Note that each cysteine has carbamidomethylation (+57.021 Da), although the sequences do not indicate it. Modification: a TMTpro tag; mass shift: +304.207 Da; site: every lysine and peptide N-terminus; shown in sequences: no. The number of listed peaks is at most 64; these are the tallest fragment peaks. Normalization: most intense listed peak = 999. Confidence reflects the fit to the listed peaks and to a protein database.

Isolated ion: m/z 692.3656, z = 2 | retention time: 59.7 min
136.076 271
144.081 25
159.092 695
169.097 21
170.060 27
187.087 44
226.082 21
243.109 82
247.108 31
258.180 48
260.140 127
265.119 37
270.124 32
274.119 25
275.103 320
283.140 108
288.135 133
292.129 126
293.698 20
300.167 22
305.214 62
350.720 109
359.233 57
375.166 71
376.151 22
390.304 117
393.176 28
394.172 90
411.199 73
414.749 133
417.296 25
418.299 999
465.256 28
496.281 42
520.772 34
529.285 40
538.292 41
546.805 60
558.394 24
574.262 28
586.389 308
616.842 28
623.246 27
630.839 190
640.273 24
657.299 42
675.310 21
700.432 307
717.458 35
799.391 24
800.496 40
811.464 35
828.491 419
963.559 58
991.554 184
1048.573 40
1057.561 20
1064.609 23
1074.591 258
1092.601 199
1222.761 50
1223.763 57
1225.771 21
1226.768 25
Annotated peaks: 292.13 = y2 +WS, 393.18 = y3 +T, 418.30 = b1 +L, 586.39 = b3 +PA, 700.43 = b4 +N, 828.49 = b5 +Q, 991.55 = b6 +Y, 1092.60 = b7 +T, 274.12 = y2-H2O, 375.17 = y3-H2O, 811.46 = b5-NH3, 1074.59 = b7-H2O, 390.30 = a1, 558.39 = a3, 800.50 = a5, 963.56 = a6, 1064.61 = a7, 169.10 = PA internal, 243.11 = NQ internal, 247.11 = YT-H2O internal, 260.14 = TW-CO internal, 265.12 = YT internal, 270.12 = TW-H2O internal, 283.14 = PAN internal, 288.14 = TW internal, 411.20 = PANQ internal, 574.26 = PANQY internal, 675.31 = PANQYT internal, 136.08 = Imm-Y, 159.09 = Imm-W, 305.21 = tag ion
Possible identities:
1. LPANQYTWS [very strong]
Modified residues: only the fixed ones
Elemental formula: C58[13C]7H95N13[15N]2O18
Source protein: Tripeptidyl-peptidase 2 (Tpp2, Q64514)
Residues: 402-410
Taxon: Mus musculus
Precursor neutral mass: 1382.717 Da
Cleavage: one end was not made by the enzyme

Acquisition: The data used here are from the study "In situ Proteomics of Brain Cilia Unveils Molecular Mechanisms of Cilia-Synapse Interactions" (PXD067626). This sample is of Mus musculus origin. The sample: extract: streptavidin-enriched biotinylated proteins; fraction: fraction 7. Digestion was done with trypsin. The technique used to fragment the peptides was HCD.